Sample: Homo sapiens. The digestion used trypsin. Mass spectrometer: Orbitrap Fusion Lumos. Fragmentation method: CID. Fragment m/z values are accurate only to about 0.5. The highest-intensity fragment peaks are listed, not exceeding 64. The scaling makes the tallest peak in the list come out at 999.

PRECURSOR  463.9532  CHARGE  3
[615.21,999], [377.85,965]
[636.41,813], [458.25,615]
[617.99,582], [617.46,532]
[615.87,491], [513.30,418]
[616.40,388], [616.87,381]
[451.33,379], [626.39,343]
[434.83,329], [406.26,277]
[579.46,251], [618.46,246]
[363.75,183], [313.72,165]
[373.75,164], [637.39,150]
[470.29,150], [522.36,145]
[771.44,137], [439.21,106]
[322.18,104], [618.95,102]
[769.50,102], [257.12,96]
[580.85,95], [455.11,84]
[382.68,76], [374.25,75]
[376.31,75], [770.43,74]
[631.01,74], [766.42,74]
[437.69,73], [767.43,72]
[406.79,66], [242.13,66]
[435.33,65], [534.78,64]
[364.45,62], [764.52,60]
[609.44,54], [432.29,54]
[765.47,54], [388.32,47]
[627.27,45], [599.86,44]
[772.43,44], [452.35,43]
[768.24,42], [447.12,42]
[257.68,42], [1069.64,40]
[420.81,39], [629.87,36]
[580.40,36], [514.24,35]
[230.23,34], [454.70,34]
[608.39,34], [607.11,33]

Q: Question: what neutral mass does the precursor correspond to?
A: The m/z less the proton mass (1.00728), all multiplied by 3, is 1388.838 Da.

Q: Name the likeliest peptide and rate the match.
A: (tmtpro)-AHLQGGAK(tmtpro), almost certain, 99%

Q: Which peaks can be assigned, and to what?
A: 451.33 y1; 522.36 y2; 579.46 y3; 636.41 y4; 764.52 y5; 382.68 y5^2; 439.21 y6^2; 376.31 b1; 513.30 b2; 257.12 b2^2; 626.39 b3; 313.72 b3^2; 377.85 b4^2; 406.26 b5^2; 434.83 b6^2; 470.29 b7^2; 608.39 b3-H2O; 458.25 precursor-H2O^3; 452.35 y1 13C; 514.24 b2 13C; 580.40 y3 13C; 627.27 b3 13C; 637.39 y4 13C

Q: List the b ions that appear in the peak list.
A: b1, b2, b3, b4, b5, b6 and b7.

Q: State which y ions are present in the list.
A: y1, y2, y3, y4, y5 and y6.

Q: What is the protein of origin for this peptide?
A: Glyceraldehyde-3-phosphate dehydrogenase (GAPDH, P04406), residues 110 to 117.